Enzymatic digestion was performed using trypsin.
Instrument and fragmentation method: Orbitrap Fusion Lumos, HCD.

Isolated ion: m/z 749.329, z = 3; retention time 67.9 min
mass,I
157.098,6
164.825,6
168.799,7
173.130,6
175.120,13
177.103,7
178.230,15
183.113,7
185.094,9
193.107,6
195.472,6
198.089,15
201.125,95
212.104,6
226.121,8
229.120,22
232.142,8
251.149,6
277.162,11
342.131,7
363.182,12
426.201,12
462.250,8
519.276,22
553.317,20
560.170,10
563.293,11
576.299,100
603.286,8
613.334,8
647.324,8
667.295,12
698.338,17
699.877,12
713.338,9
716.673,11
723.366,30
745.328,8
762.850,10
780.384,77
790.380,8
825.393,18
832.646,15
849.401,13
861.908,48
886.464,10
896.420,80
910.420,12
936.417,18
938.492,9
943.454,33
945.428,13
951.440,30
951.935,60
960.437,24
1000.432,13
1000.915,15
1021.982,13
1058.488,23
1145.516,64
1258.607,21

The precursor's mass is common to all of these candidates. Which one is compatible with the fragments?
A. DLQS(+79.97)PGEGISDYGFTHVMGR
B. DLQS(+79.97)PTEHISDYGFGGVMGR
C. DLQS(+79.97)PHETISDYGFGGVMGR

Answer B: DLQS(+79.97)PTEHISDYGFGGVMGR. Matched b and y ions by option: 6 for A, 16 for B and 14 for C.

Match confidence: 0.99
Peaks accounted for: 576.299 (y6); 201.125 (a2); 896.420 (y17-98(2+)); 780.384 (y8); 1145.516 (y11); 861.908 (y16(2+)); 943.454 (y9); 723.366 (y7); 960.437 (y18-98(2+)); 1058.488 (y10); 519.276 (y5); 229.120 (b2); 1258.607 (y12); 936.417 (y17-18(2+)); 698.338 (y13(2+)); 1000.915 (y18-17(2+)); 1000.432 (y18-18(2+)); 175.120 (y1); 363.182 (y3); 426.201 (b4-98); 716.673 (p-98(3+)); 762.850 (y14(2+)); 462.250 (y4); 603.286 (b11-98(2+)); 232.142 (y2); 157.098 (internal-GV)